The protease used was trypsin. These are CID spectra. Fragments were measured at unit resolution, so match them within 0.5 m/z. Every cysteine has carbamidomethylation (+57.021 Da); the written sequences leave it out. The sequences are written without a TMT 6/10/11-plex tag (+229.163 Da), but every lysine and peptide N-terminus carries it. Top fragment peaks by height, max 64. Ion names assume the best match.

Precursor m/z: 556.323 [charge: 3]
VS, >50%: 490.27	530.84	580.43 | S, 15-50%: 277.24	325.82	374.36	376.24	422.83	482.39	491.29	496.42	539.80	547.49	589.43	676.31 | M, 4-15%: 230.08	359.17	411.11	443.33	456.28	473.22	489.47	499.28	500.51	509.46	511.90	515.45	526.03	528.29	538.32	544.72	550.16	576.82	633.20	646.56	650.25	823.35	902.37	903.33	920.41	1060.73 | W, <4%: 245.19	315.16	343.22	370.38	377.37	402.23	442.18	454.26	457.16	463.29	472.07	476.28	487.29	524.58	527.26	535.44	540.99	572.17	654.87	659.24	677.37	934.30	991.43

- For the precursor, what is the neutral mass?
  Using (m/z − 1.00728) × 3, the mass is 1665.947 Da.

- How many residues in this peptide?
  Number of residues: 11.

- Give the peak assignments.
  376.24 (y(1)); 490.27 (y(2)); 676.31 (y(4)); 823.35 (y(5)); 920.41 (y(6)); 509.46 (y(7) 2+); 654.87 (y(10) 2+); 359.17 (b(1)); 456.28 (b(2)); 277.24 (b(3) 2+); 650.25 (b(4)); 325.82 (b(4) 2+); 374.36 (b(5) 2+); 422.83 (b(6) 2+); 991.43 (b(7)); 496.42 (b(7) 2+); 539.80 (b(8) 2+); 473.22 (y(2)-NH3); 530.84 (b(8)-H2O 2+); 580.43 (b(9)-H2O 2+); 589.43 (y(3) or b(9) 2+); 377.37 (y(1) M+1); 457.16 (b(2) M+1); 491.29 (y(2) M+1); 677.37 (y(4) M+1)

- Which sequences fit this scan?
  EPPPPPFSVNK - near certain, 99%

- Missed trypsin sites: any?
  Zero missed sites.

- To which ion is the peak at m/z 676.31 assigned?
  m/z 676.31 represents y(4), namely the last 4 residues (SVNK), charge 1+.

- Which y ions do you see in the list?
  y1, y2, y4, y5, y6, y7 and y10.